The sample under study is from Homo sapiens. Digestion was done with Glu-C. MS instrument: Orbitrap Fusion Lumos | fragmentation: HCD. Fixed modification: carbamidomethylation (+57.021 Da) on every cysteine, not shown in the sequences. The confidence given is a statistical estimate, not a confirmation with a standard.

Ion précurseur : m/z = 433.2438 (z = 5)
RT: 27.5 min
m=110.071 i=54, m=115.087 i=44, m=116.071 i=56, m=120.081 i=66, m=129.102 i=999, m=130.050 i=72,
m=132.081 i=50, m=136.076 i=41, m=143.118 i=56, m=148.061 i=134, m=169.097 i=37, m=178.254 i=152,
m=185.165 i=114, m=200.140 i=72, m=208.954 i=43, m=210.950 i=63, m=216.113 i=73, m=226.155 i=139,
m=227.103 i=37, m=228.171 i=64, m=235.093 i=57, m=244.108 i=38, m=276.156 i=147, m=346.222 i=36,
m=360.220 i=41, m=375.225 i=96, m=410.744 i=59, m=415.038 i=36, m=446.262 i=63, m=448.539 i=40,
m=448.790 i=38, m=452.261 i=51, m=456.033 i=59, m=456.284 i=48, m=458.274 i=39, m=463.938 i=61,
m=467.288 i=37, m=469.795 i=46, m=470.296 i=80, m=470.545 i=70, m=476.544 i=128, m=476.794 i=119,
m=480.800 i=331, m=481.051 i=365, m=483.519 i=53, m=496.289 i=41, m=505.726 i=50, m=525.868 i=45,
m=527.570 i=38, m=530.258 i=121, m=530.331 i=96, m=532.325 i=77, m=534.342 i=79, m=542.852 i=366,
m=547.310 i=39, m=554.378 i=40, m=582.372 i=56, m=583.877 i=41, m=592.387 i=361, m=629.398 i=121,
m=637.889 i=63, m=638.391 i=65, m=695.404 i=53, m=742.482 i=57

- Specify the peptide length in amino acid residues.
  Length: 20 residues.

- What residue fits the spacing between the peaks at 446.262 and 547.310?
  The difference is 101.048, which corresponds to threonine (T), residue mass 101.048.

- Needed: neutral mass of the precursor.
  (m/z − 1.00728) × 5 = 2161.183 Da.

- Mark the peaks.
  y_2 = 276.156; y_1 = 148.061; y_3 = 375.225; y_1-H2O = 130.050; b_12^2+ isotope = 638.391; b_12^2+ = 637.889; y_4 = 446.262; b_13^3+ = 463.938; b_8^2+ = 410.744; b_6 = 582.372; imm(H) = 110.071; b_13^2+ = 695.404; b_5-NH3 = 452.261; a_2 = 115.087; b_14^3+ = 496.289; b_7^2+ = 360.220; a_6 = 554.378; y_5 = 547.310; b_9^2+ = 467.288

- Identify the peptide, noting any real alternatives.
  AARLGIHTIKVNDPETAVKE
Est. probability: 99%
Other possibilities: none

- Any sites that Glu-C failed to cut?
  Missed cleavages: 1; C-terminal to E15.

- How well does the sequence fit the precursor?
  Calc. m/z 433.2444, error -1.3 ppm.